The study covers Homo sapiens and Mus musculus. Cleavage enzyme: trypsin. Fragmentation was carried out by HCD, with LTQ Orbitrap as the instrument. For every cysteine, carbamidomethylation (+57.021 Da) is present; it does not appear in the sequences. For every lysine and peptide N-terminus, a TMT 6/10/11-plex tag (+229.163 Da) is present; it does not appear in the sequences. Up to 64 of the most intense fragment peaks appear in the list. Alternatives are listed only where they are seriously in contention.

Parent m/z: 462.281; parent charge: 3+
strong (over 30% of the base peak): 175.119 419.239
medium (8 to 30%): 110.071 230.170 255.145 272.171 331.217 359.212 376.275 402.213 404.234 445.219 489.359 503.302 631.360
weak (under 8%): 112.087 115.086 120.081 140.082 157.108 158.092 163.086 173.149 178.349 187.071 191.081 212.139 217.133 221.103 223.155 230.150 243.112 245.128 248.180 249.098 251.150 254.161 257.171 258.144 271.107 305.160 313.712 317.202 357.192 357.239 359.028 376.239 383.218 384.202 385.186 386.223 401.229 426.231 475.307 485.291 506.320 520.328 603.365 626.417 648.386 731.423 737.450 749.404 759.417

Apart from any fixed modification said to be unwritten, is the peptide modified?
None to report.

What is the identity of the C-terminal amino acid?
Lysine, written K.

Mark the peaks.
376.275 [y1]; 489.359 [y2]; 626.417 [y3]; 313.712 [y3^2]; 317.202 [b1]; 404.234 [b2]; 503.302 [b3]; 631.360 [b4]; 759.417 [b5]; 737.450 [y4-NH3]; 386.223 [b2-H2O]; 485.291 [b3-H2O]; 376.239 [a2]; 475.307 [a3]; 603.365 [a4]; 731.423 [a5]; 110.071 [immonium H]; 230.170 [intact tag]

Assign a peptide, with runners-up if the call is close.
SSVQQHLK (secure, 99%)

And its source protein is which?
DBIRD complex subunit ZNF326 (ZNF326, Q5BKZ1, Homo sapiens), residues 419 to 426.

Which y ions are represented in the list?
y1, y2 and y3.

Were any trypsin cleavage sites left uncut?
Zero.

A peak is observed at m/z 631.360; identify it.
m/z 631.360 corresponds to b4, i.e. the first 4 residues (SSVQ), charge 1+.